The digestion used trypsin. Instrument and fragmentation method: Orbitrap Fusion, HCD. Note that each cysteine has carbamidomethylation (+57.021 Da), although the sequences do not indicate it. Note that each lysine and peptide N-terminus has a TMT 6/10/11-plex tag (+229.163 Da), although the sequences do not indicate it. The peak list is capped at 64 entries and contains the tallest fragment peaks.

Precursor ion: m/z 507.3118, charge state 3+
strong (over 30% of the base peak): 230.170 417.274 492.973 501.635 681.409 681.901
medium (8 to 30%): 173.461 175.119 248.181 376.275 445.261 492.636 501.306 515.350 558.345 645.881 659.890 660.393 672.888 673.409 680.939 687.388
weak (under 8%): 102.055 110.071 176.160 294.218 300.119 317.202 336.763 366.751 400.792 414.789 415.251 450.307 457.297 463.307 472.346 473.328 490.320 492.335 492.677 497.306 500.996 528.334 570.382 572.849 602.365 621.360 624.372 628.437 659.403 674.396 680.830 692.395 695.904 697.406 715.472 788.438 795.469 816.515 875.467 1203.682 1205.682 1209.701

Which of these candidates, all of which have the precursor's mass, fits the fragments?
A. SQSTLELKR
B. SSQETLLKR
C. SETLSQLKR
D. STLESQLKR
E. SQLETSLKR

E
Counting the matched b and y ions gives 6 for A, 5 for B, 5 for C, 5 for D and 11 for E.

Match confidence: 0.99
Labelled peaks: parent-NH3+++ = 501.635, y5++ = 417.274, tag ion = 230.170, b4+ = 687.388, b8++ = 673.409, y1+ = 175.119, b2+ = 445.261, parent-H2O+++ = 501.306, b3+ = 558.345, y2-NH3+ = 515.350, y3-NH3+ = 628.437, y8++ = 602.365, y4-NH3+ = 715.472, y5-NH3+ = 816.515, b6+ = 875.467, Imm-E = 102.055, b1+ = 317.202, y4++ = 366.751, b5+ = 788.438